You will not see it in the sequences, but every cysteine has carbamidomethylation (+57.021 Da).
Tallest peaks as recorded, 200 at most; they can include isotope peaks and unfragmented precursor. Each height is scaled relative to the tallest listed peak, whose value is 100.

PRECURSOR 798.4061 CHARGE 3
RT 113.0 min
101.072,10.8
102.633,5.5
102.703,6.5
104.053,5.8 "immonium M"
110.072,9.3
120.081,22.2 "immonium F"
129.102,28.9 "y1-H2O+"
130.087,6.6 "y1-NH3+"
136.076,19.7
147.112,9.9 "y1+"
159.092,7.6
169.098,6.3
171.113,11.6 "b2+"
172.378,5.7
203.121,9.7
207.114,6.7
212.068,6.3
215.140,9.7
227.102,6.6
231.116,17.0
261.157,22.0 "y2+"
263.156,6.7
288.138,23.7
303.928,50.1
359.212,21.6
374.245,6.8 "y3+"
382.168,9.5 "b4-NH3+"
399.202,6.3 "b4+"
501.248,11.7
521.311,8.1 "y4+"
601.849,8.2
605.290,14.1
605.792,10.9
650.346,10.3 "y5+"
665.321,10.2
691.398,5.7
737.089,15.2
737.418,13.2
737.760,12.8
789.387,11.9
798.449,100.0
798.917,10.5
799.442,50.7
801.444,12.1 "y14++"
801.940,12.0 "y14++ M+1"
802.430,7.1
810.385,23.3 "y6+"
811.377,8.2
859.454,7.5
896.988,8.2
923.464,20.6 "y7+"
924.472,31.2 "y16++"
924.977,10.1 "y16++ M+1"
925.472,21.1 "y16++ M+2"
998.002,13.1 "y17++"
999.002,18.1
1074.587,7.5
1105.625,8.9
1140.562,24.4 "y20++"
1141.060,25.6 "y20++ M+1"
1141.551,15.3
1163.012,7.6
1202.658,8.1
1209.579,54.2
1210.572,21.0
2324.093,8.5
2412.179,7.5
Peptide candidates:
#1 IGNNFMDGLKD[Dehydrated]GIILCEFINK (confidence 75%)
#2 IGNNFMD[Dehydrated]GLKDGIILCEFINK (confidence 5%)
Too few site-determining ions to place the modification firmly.
Observed mass: 2392.196 Da

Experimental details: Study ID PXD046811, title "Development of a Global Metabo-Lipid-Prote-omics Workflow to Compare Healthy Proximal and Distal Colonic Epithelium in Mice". The sample under study is from Mus musculus. Conditions of this sample: genotype: wild type; health: healthy. Proteins were proteolysed with trypsin. Tandem mass spectra were obtained on Q Exactive HF-X by means of HCD fragmentation.